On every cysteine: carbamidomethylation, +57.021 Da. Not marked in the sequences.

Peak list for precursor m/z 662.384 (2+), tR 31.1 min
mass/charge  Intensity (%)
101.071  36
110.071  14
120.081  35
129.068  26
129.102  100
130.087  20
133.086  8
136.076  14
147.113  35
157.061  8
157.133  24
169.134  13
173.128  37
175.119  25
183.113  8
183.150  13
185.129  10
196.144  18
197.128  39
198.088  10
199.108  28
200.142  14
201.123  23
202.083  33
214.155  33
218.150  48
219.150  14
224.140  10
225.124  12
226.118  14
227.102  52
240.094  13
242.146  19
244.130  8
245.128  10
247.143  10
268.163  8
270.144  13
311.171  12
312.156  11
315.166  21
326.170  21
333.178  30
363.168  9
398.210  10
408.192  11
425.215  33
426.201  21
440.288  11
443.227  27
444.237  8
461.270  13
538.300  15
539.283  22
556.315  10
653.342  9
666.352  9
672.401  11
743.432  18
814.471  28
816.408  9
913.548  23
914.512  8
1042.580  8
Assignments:
y1 175.119
y6 672.401
y7 743.432
y8 814.471
y9 913.548
y10 1042.580
b2 185.129
a2 157.133
Candidate: ALPEVAAALAIER
Est. probability: 0.90
Close rivals: none close
PTMs: none | Molecular formula: C59H102N16O18 | Calculated mass: 1322.7558 Da | Matched intensity: 12% | Backbone bonds with an ion: 7 of 12 | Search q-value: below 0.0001 | Taxon: Mus musculus | Precursor neutral mass: 1322.753 Da

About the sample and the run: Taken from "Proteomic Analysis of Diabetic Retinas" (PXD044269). This one is from Mus musculus. Sample details: strain: C57BL/6J; material: retina; extract: global proteome (no glycan enrichment). Proteins were proteolysed with trypsin. MS2 spectra: HCD, acquired on LTQ Orbitrap Velos.